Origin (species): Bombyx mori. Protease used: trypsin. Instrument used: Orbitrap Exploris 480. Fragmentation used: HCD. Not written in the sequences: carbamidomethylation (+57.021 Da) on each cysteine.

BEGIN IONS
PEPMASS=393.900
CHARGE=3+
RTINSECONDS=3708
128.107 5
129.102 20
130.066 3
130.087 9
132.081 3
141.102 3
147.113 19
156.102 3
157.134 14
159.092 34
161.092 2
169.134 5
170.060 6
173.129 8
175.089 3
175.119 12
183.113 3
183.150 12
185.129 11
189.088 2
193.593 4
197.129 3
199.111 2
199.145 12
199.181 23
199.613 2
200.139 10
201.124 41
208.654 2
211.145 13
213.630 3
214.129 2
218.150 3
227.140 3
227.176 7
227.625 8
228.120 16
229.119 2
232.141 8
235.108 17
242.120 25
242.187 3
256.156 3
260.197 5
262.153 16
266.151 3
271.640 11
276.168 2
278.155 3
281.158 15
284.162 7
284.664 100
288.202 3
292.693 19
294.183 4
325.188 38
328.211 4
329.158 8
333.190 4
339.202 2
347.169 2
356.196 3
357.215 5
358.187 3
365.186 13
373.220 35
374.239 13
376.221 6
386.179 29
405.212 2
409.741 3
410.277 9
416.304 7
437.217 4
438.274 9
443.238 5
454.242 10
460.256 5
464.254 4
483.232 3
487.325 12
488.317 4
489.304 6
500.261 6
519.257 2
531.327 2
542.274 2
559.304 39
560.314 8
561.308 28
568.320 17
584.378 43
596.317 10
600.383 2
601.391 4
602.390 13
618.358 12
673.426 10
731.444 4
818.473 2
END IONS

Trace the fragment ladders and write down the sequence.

A precursor at m/z 393.900 with charge 3+ means a neutral mass of 1178.678 Da.

y ions: C-terminus first, starting mass water plus a proton (19.018):
y1 147.113: +128.095 = K
y2 260.197: +113.084 = L/I
y3 374.239: +114.042 = N
y4 487.325: +113.086 = L/I
y5 584.378: +97.053 = P
Remainder from the last y ion to MH+: 595.31 = residues left unassigned

b series (read from the N-terminus; start 1.007, a proton):
b ion 329.158: +328.151 = residues left unassigned
b ion 386.179: +57.021 = G
b ion 483.232: +97.053 = P
b ion 596.317: +113.085 = L/I

That gives [328.151 Da]GPLPLNLK; these steps do not settle the rest. Leu and Ile weigh the same, so both are written L.

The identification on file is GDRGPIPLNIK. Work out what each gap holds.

- GDR: calculated 328.150, observed 328.151
Its calculated mass is 1178.677 Da, and the precursor gives 1178.678.

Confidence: 99%
Matched peaks:
147.113,y1
260.197,y2
374.239,y3
487.325,y4
584.378,y5
292.693,y5++
329.158,b3
386.179,b4
193.593,b4++
483.232,b5
242.120,b5++
596.317,b6
129.102,y1-H2O
130.087,y1-NH3
242.187,y2-H2O
357.215,y3-NH3
358.187,a4
568.320,a6
Likely interfering peptide: LALLGTAK [z=2] - b2 185.129, y2 218.150, y4 376.221, y5 489.304, y6 602.390, y7 673.426